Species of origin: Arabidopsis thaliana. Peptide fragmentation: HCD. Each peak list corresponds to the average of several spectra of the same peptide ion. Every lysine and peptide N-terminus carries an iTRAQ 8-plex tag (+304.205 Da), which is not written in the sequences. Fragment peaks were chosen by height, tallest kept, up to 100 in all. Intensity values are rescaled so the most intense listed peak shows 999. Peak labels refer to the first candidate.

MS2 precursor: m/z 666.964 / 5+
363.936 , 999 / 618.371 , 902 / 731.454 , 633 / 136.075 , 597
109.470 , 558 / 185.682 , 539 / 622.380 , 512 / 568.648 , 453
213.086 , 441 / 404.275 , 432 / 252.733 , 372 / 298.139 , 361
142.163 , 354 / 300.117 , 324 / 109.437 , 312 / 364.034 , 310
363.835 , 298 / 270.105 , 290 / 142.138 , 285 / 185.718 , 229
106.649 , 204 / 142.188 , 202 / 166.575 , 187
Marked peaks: imm. Y = 136.075, PAE internal = 298.139, PDS internal = 300.117, b1+ = 404.275, b3+ = 618.371, y3+ = 622.380, b4+ = 731.454
Putative IDs:
- VVDLLYDTAIISSGFTPDSPAELGNK | 0.60